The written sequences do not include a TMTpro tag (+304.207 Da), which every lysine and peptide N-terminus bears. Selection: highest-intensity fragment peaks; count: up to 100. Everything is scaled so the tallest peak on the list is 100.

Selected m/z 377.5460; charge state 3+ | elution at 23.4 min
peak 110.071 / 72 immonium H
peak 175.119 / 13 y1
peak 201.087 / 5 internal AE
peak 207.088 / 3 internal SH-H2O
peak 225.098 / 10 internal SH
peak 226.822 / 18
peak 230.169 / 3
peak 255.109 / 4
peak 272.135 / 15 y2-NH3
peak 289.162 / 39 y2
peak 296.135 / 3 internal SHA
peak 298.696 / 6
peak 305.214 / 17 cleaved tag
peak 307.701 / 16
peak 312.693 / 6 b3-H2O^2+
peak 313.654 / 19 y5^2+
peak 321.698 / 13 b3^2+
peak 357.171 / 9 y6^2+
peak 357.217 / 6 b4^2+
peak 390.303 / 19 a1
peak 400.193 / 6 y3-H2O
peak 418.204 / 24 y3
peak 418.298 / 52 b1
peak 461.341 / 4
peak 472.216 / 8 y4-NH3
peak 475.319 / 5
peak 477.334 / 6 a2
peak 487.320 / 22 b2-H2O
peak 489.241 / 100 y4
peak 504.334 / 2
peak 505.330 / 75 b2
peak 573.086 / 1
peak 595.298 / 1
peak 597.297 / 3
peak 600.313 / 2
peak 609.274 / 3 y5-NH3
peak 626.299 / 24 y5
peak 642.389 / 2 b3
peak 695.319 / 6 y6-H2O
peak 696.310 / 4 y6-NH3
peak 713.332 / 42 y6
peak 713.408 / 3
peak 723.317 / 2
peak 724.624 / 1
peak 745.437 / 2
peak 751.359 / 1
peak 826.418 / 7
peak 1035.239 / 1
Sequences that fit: {"ISHAENR": "near certain"}
PTMs: only the fixed ones
Molecular formula: C41[13C]7H80N14[15N]2O15
Calculated mass: 1129.6165 Da
Precursor mass error: -0.3 ppm
Share of listed intensity explained: 88%
Backbone bonds with an ion: 6 of 6
Source protein: Cardiolipin synthetase (Bd2389, Q6MKJ9)
Precursor neutral mass: 1129.616 Da

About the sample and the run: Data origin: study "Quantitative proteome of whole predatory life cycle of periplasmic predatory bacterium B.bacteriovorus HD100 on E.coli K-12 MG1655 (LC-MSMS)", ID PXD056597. Sample: Bdellovibrio bacteriovorus HD100. The enzyme used for digestion was trypsin. MS/MS acquired on Orbitrap Fusion Lumos.